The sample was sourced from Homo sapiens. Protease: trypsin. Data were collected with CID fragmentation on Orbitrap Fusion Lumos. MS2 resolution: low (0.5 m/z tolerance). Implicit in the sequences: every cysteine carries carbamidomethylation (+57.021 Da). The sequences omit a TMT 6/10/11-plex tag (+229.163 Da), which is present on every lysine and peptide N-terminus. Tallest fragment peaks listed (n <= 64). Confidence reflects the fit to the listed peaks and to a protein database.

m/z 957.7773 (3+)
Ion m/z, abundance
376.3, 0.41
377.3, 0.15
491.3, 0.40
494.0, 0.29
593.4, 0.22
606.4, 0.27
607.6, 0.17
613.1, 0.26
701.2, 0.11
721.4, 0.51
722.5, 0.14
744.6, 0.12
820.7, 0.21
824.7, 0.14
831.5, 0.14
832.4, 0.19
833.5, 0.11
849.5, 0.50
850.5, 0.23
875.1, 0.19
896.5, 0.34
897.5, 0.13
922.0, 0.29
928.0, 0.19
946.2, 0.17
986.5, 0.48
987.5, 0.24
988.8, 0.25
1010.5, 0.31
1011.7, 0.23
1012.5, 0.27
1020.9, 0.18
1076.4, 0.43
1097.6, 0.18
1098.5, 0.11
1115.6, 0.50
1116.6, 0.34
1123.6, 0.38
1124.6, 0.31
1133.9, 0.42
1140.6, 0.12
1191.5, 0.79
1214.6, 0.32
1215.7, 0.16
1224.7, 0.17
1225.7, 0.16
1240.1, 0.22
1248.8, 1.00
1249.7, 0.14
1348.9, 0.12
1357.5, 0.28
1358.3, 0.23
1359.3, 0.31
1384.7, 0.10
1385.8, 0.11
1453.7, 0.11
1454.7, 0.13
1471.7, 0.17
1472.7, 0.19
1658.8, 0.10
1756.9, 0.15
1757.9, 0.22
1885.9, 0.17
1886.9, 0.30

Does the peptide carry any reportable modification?
No, there is none to report.

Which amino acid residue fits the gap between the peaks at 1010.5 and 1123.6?
With a residue mass of 113.1, leucine or isoleucine (L/I) matches the gap of 113.1.

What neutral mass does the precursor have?
2870.310 Da [(m/z − 1.00728) × 3].

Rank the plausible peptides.
FSESSEGGITCSWVEHQDDDK [0.99]

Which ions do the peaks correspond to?
y1 (376.3) | y2 (491.3) | y6++ (494.0) | b3 (593.4) | y3 (606.4) | b10++ (613.1) | y9++ (701.2) | y4 (721.4) | y4 isotope (722.5) | y10++ (744.6) | y11++ (824.7) | y5-H2O (831.5) | y5-NH3 or y20+++ (832.4) | y5 (849.5) | y5 isotope (850.5) | y12++ (875.1) | b6 (896.5) | b6 isotope (897.5) | y6 (986.5) | y6 isotope (987.5) | y15++ (988.8) | b8 (1010.5) | b8 isotope (1011.7) | b17++ (1076.4) | y7-H2O (1097.6) | y7 (1115.6) | y7 isotope (1116.6) | b9 (1123.6) | b9 isotope (1124.6) | b18++ (1133.9) | b19++ (1191.5) | y8 (1214.6) | y8 isotope (1215.7) | b10 (1224.7) | b10 isotope (1225.7) | b20++ (1248.8) | b11 (1384.7) | b11 isotope (1385.8) | b12-H2O (1453.7) | b12 (1471.7) | b14 (1756.9) | b15 (1885.9)

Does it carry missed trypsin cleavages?
The peptide contains none.